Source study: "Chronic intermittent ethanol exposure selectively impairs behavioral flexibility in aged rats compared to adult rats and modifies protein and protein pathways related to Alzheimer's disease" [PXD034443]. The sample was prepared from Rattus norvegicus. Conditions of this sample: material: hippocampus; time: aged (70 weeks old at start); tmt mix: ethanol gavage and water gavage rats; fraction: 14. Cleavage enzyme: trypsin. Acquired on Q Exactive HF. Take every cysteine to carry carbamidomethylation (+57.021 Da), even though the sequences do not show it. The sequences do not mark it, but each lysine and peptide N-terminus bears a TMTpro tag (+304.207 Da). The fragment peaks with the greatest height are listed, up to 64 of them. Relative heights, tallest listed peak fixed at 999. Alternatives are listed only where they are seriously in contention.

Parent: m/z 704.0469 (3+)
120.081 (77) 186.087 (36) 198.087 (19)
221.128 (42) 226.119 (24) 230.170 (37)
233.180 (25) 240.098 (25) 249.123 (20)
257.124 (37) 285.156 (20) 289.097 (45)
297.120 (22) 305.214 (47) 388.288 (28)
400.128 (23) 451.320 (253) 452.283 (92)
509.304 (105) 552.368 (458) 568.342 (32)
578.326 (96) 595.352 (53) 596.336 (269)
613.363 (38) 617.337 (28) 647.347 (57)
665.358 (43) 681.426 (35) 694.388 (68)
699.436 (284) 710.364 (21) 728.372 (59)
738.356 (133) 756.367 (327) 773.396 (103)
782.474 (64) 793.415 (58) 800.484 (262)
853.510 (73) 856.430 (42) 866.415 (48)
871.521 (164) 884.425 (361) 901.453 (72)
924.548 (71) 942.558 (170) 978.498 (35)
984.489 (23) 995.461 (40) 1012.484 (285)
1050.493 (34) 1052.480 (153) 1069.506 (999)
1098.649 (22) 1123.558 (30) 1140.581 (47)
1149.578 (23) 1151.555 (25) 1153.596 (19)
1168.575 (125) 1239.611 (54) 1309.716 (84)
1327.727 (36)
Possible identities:
1. FGSCQQGVAATFTK [very high, 99%]
PTMs: only the fixed ones; Formula: C81[13C]14H150N20[15N]4O27S; Calculated monoisotopic mass: 2109.1174 Da; Mass error: +0.7 ppm; Species: Rattus norvegicus; Observed mass: 2109.119 Da; Order taken from the database: none
Fragment ions:
1069.506: b7
552.368: y2
884.425: b5
756.367: b4
1012.484: b6
699.436: y3
596.336: b3
800.484: y4
451.320: y1
942.558: y6
871.521: y5
1052.480: b7-NH3
738.356: b4-H2O
1168.575: b8
509.304: b2
578.326: b3-H2O
452.283: b1
120.081: F immonium
853.510: y5-H2O
924.548: y6-H2O
782.474: y4-H2O
728.372: a4
1239.611: b9
866.415: b5-H2O
1140.581: a8
305.214: intact tag
289.097: int. CQ
221.128: int. TF-CO
856.430: a5
995.461: b6-NH3
257.124: int. QQ
186.087: int. QG
681.426: y3-H2O
568.342: a3
1151.555: b8-NH3
984.489: a6
1098.649: y8
249.123: int. TF
285.156: int. QGV